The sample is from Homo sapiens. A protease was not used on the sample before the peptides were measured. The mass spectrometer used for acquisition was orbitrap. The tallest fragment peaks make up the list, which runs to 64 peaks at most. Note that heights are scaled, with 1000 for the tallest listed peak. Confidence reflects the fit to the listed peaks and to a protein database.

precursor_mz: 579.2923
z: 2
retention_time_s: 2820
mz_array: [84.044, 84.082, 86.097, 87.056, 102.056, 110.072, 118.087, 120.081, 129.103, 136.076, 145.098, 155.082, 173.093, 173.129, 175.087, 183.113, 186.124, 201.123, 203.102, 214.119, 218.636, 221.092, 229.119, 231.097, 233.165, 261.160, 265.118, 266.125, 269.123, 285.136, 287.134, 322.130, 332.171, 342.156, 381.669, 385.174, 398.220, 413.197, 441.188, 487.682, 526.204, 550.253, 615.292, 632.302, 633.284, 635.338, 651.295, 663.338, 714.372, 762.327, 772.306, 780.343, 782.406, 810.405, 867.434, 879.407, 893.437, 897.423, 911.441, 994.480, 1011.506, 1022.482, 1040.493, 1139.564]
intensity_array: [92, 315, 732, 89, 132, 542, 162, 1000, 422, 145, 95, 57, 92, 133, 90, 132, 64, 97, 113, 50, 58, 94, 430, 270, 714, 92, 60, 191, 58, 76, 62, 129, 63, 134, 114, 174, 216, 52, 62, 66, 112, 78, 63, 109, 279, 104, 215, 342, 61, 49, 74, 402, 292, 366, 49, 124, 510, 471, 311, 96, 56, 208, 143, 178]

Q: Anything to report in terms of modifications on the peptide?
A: No, nothing to report.

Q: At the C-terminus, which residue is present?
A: Valine, symbol V.

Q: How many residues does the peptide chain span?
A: 9 amino acid residues.

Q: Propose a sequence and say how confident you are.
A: FIHQHFTEV (near certain, 99%)

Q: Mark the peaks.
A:
84.044  immonium E-H2O
86.097  immonium L/I
102.056  immonium E
110.072  immonium H
118.087  y1
120.081  immonium F
203.102  internal-TE-CO
229.119  y2-H2O
231.097  internal-TE
233.165  a2
261.160  b2
266.125  internal-HQ
285.136  internal-HF
332.171  b5(2+)
398.220  b3
413.197  internal-QHF
550.253  internal-HQHF
632.302  y5
635.338  a5
663.338  b5
782.406  a6
810.405  b6
879.407  y7-H2O
893.437  b7-H2O
897.423  y7
911.441  b7
1022.482  b8-H2O
1040.493  b8

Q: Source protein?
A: Kelch-like protein 7 (KLHL7, Q8IXQ5), residues 168 to 176.

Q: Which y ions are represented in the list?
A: y1, y5 and y7.